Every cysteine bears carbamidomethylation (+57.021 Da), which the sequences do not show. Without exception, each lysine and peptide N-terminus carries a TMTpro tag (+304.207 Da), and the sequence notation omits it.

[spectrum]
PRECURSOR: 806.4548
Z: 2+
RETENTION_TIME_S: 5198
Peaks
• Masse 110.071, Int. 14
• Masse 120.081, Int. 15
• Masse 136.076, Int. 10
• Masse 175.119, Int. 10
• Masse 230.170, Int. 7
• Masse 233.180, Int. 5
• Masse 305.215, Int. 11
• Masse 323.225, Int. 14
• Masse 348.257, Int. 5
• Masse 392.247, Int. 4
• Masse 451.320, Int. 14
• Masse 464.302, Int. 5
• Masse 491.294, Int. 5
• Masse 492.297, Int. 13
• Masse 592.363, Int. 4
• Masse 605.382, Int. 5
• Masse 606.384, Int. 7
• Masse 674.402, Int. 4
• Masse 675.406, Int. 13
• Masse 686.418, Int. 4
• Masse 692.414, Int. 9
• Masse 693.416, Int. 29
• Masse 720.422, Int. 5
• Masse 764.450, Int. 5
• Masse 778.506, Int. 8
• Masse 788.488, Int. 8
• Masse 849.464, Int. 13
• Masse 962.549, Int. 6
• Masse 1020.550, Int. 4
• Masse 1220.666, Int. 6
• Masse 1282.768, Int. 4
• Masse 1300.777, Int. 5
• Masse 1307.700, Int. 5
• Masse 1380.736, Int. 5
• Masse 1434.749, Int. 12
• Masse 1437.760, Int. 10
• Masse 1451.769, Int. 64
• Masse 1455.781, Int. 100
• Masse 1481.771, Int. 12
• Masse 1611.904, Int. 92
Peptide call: SSIQELFQSIR
Estimated probability: 90%
Other contenders: none close
Modified residues: only the fixed ones | Elemental formula: C65[13C]7H119N17[15N]2O22 | Error: -0.1 ppm | Bonds covered: 6 of 10 | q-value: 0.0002 | Neutral mass: 1610.895 Da | Order not shown by the fragments: S2-I3, F7-I10
Matched peaks: imm F = 120.081; y1 = 175.119; cleaved tag = 305.215; b1 = 392.247; b3 = 592.363; b4 = 720.422; b5 = 849.464; b6 = 962.549; y8 = 1020.550; y10 = 1220.666; parent = 1611.904

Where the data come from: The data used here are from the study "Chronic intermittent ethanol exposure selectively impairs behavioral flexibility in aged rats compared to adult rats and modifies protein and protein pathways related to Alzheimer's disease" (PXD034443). This sample is of Rattus norvegicus origin. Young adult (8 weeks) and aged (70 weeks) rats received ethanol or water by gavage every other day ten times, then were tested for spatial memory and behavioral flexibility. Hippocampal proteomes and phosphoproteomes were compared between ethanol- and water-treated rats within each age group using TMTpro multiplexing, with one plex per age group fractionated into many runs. Proteins were cut into peptides with trypsin. MS/MS acquired on Q Exactive HF.